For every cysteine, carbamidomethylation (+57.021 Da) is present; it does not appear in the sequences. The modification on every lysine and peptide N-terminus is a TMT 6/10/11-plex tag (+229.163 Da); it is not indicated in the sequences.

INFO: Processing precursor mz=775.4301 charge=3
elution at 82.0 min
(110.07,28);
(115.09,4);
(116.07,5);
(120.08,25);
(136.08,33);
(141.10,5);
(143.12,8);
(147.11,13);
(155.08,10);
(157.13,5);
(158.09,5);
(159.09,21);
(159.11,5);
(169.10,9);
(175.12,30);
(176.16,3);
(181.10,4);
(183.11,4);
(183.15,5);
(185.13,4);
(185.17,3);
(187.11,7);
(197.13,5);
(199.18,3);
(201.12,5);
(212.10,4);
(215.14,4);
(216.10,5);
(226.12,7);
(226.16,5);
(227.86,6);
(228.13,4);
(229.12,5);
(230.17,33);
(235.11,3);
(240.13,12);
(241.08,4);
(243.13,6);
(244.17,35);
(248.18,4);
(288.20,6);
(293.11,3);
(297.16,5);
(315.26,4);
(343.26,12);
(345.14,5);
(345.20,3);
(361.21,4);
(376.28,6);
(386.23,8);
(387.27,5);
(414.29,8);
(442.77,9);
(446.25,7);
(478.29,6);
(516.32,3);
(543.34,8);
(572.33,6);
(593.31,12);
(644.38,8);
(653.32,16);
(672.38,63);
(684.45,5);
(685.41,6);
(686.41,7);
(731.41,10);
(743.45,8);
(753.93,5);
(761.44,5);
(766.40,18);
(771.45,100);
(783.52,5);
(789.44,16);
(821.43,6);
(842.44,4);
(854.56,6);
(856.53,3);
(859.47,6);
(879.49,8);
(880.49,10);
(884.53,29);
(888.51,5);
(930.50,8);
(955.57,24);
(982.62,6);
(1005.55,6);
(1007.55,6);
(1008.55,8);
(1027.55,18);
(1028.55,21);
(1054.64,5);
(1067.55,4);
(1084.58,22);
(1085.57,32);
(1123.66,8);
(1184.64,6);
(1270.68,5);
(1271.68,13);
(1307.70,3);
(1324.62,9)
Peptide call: LAEEVIAVSVGPAQSQEVIR
Probability correct: 0.90
Molecular formula: C99[13C]4H175N26[15N]O33
Calculated monoisotopic mass: 2323.2950 Da
Matched intensity: 45%
Bond coverage: 18 of 19
Taxon: Drosophila melanogaster
Neutral mass: 2323.268 Da
Order not fixed by the main ion series: S9-V10
Peak annotations: 158.09 (y1-NH3), 175.12 (y1), 226.12 (internal GPA), 230.17 (intact tag), 288.20 (y2), 297.16 (internal PAQ), 315.26 (a1), 343.26 (b1), 345.14 (internal SQE), 387.27 (y3), 414.29 (b2), 516.32 (y4), 543.34 (b3), 644.38 (y5), 672.38 (b4), 731.41 (y6), 743.45 (a5), 771.45 (b5), 842.44 (y7-NH3), 856.53 (a6), 859.47 (y7), 884.53 (b6), 930.50 (y8), 955.57 (b7), 1027.55 (y9), 1028.55 (y9 M+1), 1054.64 (b8), 1067.55 (y10-NH3), 1084.58 (y10), 1123.66 (b9-H2O), 1270.68 (y12)

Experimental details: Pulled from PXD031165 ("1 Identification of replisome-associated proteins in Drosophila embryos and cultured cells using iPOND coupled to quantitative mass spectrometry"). The biological material was derived from Drosophila melanogaster. Peptides were generated by digestion with trypsin. Fragmentation | HCD.